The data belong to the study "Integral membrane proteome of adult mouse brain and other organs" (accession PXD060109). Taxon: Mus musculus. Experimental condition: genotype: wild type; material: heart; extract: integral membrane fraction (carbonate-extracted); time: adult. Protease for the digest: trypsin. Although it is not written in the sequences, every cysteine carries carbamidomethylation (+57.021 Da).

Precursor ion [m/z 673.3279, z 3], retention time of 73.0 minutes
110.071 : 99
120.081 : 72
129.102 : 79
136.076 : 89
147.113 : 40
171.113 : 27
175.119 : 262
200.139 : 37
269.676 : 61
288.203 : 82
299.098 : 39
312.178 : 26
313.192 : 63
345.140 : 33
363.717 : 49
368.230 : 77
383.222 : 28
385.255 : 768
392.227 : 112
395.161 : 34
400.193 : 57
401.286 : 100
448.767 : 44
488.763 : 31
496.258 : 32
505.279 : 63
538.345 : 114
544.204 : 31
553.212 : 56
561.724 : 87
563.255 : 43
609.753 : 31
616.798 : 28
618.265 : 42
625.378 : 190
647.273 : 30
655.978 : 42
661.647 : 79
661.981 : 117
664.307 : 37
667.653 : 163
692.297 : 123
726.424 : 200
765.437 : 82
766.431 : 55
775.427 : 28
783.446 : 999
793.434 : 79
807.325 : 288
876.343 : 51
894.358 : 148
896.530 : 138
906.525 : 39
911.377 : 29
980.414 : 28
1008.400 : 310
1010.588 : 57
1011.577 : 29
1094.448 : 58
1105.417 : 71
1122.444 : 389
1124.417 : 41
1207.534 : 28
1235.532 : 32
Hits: {"[Formyl]-AGSRYEDSNNLGTSHLLR": "80%", "AGS[Formyl]RYEDSNNLGTSHLLR": "5%"}
Localization is not certain.
Organism: Mus musculus
Labelled peaks for the first candidate:
  110.071 immonium H
  136.076 immonium Y
  171.113 internal LG
  175.119 y1
  269.676 y4^2
  288.203 y2
  313.192 y5^2
  363.717 y6^2
  383.222 y7-H2O^2
  392.227 y7^2
  395.161 b7-H2O^2
  400.193 b4
  401.286 y3
  448.767 y8^2
  538.345 y4
  553.212 b10-NH3^2
  561.724 b10^2
  563.255 b5
  609.753 b11-NH3^2
  618.265 b11^2
  625.378 y5
  664.307 a6
  667.653 prec-NH3^3
  692.297 b6
  726.424 y6
  765.437 y7-H2O
  783.446 y7
  807.325 b7
  876.343 b8-H2O
  894.358 b8
  896.530 y8
  1008.400 b9
  1094.448 a10
  1105.417 b10-NH3
  1122.444 b10
  1207.534 a11
  1235.532 b11